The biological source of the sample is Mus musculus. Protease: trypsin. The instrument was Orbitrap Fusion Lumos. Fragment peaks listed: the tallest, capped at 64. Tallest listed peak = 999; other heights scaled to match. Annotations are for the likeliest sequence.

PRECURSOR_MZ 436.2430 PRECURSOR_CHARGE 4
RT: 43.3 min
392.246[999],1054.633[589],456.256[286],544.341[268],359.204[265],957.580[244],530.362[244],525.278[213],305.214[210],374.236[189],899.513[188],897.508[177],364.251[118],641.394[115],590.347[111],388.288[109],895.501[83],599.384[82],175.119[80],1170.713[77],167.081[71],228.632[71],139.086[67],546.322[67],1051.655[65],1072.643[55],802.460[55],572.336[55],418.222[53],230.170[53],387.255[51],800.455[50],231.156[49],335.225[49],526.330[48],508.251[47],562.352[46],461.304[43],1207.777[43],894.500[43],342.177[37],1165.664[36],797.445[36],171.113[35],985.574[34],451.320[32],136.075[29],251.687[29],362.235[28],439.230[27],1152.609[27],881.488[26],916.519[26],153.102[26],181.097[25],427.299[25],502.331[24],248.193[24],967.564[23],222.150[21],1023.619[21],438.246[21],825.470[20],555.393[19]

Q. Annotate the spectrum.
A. 175.119 y1, 228.632 y4²⁺, 305.214 tag ion, 342.177 y3-NH3, 359.204 y3, 364.251 a1, 392.246 b1, 438.246 y4-H2O, 439.230 y4-NH3, 456.256 y4, 461.304 a2, 525.278 y5-H3PO4, 530.362 int(PK(+304.21)), 562.352 a3, 572.336 b3-H2O, 590.347 b3, 957.580 y6-H3PO4, 1054.633 y7-H3PO4, 1152.609 y7

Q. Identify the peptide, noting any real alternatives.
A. (+304.21)-SPTPK(+304.21)S(+79.97)PPSR
Confidence: very high

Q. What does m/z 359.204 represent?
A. m/z 359.204: y3, the last 3 residues (PSR), charge 1+.

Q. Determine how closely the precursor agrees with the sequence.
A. Theoretical m/z 436.2428; mass error +0.5 ppm.

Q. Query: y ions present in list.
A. y1, y3, y4 and y7.

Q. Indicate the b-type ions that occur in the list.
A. b1 and b3.